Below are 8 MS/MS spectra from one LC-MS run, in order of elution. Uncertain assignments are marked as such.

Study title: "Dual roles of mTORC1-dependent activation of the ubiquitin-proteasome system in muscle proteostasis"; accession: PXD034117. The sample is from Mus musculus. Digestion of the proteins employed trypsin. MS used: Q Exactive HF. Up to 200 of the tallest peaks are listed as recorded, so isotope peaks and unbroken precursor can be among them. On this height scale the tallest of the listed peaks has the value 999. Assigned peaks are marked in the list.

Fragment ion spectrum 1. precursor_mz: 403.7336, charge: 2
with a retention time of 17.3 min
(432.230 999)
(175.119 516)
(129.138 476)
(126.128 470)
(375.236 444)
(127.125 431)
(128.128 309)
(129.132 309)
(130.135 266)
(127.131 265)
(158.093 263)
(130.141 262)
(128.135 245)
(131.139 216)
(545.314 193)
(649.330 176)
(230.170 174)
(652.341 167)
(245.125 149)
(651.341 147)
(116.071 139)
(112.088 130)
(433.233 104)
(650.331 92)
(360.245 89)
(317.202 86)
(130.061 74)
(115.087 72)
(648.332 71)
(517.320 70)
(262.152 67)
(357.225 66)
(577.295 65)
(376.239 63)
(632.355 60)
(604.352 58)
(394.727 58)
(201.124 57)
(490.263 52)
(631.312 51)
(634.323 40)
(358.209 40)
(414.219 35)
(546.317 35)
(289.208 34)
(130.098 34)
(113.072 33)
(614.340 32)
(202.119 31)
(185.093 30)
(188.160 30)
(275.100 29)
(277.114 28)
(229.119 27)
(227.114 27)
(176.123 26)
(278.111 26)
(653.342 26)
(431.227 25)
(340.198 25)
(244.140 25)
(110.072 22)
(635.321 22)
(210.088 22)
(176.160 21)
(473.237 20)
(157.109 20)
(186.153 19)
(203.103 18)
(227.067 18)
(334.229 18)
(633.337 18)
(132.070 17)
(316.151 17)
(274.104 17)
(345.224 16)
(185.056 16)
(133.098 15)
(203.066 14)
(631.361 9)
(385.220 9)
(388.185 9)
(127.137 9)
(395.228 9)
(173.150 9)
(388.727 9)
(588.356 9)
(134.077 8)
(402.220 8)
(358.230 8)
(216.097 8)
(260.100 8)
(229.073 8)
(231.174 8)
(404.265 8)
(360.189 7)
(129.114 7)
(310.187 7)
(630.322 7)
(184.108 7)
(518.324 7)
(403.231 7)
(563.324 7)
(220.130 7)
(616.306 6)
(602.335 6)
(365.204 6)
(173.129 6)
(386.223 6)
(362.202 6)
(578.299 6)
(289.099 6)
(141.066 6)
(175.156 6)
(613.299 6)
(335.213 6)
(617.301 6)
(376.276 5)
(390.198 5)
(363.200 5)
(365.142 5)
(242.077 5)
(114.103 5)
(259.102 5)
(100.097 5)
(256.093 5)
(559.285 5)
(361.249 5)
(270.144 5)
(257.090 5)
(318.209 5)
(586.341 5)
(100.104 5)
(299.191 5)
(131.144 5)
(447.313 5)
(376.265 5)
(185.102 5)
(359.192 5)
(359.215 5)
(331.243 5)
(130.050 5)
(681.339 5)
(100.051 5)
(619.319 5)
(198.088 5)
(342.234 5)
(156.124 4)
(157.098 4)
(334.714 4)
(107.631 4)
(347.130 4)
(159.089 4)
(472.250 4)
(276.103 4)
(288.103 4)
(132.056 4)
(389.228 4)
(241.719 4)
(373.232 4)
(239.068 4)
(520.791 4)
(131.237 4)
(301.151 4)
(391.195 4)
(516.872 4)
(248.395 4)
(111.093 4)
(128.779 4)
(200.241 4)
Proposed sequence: not identified

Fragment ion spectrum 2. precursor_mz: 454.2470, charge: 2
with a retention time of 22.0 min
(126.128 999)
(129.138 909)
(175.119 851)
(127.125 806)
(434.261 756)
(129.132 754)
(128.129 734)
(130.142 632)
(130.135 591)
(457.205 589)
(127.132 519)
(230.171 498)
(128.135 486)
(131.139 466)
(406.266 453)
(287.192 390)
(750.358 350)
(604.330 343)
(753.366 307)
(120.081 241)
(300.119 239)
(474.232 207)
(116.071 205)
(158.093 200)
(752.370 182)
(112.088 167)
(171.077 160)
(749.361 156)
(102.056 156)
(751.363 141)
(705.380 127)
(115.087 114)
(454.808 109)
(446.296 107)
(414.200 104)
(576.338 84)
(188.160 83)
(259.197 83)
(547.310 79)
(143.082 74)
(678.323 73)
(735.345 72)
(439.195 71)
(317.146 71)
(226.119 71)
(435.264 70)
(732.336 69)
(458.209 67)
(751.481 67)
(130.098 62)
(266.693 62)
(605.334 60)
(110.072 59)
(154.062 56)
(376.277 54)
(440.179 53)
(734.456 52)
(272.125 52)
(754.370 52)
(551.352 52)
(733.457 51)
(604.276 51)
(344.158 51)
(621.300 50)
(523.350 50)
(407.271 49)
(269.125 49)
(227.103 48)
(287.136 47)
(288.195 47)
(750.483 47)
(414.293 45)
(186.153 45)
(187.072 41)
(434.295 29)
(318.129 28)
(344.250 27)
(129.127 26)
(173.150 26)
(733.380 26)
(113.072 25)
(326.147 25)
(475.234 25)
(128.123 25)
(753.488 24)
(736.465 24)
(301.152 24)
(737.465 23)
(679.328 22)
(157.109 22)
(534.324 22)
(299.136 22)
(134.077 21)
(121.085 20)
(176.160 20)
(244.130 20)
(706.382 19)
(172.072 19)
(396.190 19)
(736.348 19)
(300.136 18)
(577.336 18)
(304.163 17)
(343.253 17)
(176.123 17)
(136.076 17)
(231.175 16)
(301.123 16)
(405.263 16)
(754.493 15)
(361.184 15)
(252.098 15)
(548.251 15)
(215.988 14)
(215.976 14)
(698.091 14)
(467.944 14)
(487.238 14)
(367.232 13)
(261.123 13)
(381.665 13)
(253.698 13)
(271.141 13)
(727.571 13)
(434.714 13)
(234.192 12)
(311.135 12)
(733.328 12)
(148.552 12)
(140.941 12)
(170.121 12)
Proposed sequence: no confident match

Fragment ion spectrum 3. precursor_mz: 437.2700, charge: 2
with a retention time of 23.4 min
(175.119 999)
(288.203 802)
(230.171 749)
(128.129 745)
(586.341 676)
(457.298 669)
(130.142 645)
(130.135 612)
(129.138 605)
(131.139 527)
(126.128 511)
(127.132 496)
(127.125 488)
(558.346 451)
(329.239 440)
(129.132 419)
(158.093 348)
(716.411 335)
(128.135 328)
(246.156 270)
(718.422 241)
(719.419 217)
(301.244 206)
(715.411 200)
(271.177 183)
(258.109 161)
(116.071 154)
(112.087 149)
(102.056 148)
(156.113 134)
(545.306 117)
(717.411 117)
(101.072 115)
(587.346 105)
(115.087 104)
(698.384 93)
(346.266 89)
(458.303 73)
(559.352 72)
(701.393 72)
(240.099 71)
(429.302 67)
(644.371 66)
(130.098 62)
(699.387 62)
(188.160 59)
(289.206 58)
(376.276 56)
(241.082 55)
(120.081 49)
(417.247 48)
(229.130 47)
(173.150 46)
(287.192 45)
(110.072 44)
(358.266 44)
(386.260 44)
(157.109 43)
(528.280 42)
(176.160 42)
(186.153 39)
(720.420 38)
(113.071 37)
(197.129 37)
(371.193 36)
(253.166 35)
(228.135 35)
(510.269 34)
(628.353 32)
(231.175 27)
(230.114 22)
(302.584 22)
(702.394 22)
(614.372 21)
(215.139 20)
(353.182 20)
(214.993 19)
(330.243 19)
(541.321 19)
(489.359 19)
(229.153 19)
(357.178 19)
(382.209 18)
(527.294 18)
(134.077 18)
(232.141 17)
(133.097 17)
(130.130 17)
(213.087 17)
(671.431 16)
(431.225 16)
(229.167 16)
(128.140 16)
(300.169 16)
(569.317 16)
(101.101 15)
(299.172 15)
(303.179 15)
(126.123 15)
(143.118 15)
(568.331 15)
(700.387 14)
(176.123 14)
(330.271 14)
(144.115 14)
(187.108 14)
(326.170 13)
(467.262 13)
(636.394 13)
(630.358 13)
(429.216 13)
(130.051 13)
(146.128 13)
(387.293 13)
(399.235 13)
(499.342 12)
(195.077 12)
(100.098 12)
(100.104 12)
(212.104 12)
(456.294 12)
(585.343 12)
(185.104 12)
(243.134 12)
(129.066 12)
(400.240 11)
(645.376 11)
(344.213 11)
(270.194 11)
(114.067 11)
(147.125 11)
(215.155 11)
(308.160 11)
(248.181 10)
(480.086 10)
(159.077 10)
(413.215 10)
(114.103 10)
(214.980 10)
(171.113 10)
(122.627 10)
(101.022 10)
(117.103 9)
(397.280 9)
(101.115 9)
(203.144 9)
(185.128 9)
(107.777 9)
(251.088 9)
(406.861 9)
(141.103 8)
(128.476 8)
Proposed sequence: no peptide assigned

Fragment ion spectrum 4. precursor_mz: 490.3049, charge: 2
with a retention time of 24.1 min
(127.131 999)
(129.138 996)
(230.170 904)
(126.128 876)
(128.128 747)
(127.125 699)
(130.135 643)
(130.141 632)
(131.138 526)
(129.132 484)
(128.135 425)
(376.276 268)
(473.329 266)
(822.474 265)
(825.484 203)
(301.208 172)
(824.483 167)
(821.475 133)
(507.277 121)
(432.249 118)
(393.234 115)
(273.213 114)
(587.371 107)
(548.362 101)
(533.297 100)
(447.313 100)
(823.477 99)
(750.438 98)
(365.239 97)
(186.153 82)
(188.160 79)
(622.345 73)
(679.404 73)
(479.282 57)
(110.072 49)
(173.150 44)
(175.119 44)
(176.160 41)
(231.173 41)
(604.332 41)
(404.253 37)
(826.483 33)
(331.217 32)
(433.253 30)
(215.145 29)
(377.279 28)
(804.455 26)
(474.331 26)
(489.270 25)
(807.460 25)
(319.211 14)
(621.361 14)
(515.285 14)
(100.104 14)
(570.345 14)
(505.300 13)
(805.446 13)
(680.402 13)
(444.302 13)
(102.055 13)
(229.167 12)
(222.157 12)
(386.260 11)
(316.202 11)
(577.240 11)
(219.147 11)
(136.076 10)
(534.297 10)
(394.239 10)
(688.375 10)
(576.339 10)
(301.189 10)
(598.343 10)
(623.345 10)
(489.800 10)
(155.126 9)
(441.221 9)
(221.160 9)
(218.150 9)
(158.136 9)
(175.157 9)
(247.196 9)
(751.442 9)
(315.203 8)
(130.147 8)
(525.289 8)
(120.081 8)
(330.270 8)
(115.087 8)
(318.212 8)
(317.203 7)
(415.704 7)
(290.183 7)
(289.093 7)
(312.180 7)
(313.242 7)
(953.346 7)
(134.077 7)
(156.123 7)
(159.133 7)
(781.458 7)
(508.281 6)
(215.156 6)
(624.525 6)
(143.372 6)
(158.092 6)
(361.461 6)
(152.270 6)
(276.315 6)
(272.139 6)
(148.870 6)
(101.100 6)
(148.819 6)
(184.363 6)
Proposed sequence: no peptide assigned

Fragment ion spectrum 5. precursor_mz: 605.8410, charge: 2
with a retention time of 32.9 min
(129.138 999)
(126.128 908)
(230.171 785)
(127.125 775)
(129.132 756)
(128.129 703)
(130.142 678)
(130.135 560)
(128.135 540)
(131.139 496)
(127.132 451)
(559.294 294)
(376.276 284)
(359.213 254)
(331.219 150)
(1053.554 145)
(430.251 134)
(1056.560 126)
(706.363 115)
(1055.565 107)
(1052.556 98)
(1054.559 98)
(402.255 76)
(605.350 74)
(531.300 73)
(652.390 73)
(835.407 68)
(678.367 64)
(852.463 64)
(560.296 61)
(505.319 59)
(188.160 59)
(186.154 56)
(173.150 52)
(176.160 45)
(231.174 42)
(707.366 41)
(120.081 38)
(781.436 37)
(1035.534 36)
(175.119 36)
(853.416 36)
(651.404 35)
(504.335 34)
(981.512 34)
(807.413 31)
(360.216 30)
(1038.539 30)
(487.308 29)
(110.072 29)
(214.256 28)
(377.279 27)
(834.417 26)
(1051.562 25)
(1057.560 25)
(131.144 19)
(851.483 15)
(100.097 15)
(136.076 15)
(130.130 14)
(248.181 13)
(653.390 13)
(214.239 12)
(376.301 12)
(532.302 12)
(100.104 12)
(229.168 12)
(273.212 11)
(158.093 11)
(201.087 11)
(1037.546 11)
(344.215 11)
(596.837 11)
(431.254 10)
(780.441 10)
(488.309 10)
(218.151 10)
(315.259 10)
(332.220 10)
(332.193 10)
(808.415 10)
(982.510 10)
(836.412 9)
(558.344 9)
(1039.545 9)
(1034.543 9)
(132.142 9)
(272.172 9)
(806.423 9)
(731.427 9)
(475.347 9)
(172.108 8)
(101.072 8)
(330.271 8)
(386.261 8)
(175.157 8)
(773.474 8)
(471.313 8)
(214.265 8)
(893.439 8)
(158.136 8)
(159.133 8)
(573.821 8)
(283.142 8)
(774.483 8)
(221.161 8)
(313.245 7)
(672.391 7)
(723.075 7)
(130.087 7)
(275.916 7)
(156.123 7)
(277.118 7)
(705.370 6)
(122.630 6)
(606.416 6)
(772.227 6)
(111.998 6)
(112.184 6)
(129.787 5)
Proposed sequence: no reliable match

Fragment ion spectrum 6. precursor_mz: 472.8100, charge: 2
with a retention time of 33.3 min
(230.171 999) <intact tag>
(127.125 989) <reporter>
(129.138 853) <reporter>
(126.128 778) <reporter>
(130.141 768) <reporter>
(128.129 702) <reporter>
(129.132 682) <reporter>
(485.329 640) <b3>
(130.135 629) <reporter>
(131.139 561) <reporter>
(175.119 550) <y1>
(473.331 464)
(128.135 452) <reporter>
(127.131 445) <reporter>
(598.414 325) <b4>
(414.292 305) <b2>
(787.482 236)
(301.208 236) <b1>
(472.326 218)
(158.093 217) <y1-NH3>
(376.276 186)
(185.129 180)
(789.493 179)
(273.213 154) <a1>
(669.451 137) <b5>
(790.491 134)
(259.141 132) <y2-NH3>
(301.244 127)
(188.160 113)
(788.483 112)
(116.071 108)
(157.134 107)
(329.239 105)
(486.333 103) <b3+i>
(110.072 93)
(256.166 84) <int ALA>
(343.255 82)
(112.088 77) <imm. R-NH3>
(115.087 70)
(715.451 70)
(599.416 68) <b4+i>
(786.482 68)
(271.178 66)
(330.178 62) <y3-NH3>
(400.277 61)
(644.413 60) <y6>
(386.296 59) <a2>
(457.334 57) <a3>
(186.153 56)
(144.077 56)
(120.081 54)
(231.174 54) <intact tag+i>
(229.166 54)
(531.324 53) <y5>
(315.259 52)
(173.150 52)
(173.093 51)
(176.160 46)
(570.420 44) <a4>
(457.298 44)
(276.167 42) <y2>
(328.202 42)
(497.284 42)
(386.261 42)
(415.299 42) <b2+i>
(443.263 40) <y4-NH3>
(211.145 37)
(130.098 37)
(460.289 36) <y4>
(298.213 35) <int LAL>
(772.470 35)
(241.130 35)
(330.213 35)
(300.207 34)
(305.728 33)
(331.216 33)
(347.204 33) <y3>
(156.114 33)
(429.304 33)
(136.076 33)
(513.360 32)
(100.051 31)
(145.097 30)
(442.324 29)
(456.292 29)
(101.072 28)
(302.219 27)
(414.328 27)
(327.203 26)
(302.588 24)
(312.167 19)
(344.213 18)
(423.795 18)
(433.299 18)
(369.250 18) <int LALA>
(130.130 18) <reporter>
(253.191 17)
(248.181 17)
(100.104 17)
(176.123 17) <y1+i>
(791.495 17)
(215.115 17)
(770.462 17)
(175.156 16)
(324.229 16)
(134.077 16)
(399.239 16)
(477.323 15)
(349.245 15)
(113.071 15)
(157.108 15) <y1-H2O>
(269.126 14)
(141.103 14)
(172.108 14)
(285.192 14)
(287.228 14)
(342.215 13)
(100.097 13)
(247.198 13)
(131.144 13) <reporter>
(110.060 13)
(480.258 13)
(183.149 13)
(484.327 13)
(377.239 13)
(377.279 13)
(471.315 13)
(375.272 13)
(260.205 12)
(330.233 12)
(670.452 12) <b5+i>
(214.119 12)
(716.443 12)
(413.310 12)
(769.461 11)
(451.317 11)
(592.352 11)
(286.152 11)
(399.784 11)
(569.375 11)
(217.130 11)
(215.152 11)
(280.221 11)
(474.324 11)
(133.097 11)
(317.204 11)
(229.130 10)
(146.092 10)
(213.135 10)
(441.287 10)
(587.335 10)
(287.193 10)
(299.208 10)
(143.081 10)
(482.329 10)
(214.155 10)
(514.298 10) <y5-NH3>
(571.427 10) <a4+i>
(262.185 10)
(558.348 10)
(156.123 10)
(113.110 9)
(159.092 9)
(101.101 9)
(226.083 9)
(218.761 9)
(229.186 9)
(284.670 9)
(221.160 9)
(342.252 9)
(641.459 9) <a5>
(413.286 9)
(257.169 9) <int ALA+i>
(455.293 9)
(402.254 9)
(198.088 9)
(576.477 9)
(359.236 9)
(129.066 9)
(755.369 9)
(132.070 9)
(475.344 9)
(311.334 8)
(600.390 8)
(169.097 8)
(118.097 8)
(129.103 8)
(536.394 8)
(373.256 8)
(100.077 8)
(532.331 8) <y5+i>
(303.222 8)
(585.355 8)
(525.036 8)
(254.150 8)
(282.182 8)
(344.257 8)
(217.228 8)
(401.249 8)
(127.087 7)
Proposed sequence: [TMT6plex]-ALALATR (0.25) / [TMT6plex]-ALALTAR (0.10)
The peaks leave doubt about the order of one residue pair.

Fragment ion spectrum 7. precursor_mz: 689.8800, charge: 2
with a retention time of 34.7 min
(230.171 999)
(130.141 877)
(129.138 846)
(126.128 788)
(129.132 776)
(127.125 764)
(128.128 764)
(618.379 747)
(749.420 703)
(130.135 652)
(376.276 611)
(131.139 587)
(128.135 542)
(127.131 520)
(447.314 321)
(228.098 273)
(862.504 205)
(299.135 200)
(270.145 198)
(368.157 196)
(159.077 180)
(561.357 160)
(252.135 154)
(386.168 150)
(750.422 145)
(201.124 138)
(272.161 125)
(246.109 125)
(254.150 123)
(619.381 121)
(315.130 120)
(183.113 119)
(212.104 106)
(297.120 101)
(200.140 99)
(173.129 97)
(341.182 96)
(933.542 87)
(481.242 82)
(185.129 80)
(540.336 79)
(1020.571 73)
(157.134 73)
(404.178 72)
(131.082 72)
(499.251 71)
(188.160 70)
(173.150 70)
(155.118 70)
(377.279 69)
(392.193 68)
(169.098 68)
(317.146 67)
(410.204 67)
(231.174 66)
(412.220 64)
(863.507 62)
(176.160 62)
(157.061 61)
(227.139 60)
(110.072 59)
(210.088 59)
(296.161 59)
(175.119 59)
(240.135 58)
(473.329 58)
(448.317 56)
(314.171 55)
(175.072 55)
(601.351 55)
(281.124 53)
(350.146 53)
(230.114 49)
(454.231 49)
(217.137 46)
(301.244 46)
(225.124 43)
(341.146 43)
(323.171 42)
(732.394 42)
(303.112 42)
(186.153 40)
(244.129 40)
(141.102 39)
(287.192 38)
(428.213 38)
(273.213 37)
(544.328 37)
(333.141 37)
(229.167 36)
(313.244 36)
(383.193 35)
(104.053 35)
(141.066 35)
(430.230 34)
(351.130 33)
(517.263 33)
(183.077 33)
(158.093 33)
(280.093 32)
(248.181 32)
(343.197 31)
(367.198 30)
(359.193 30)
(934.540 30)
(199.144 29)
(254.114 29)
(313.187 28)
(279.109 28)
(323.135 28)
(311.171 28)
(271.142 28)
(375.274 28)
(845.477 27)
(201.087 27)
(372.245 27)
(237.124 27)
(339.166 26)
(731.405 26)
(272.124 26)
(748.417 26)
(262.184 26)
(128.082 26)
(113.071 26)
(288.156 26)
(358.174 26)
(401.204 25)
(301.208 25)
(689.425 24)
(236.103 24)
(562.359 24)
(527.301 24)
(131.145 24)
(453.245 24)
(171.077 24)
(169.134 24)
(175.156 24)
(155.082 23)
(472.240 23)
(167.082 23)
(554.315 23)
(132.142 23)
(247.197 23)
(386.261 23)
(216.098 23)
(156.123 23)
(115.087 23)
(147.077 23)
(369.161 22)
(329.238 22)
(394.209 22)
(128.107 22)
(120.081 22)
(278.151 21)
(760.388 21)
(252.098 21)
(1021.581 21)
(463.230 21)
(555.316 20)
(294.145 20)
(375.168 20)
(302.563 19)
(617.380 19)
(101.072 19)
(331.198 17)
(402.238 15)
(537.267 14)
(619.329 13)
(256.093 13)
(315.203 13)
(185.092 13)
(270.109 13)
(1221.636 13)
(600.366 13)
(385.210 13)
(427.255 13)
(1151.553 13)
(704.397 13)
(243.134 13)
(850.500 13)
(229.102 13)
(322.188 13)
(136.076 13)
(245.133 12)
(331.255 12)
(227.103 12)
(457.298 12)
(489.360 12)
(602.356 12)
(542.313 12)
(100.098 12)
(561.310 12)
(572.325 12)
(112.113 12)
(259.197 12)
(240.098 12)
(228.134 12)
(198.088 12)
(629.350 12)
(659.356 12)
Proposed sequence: unidentified

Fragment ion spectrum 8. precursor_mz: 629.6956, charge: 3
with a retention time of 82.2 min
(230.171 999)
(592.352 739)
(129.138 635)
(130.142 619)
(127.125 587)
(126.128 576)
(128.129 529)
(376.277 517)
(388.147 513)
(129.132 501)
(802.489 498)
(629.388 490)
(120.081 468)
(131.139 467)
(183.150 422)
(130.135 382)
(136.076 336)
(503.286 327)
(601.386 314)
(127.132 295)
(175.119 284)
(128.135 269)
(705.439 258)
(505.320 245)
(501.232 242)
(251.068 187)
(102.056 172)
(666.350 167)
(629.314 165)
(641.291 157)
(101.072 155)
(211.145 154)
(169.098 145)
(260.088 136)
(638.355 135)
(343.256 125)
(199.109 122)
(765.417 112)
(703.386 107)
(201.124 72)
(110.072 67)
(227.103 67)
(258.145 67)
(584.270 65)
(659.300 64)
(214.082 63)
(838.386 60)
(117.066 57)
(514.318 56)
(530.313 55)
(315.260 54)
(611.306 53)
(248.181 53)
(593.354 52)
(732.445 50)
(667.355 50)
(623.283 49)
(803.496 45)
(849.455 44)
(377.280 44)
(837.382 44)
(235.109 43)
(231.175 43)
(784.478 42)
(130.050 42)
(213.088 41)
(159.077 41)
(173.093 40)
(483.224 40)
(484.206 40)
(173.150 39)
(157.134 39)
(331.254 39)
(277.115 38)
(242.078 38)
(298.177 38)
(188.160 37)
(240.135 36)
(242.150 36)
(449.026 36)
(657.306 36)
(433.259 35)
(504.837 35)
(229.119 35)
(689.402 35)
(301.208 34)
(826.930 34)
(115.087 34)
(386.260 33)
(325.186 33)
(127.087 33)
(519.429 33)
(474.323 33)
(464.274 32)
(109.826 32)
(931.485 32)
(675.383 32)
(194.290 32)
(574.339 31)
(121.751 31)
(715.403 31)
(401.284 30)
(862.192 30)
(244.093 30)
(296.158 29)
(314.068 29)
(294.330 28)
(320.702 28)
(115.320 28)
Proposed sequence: none found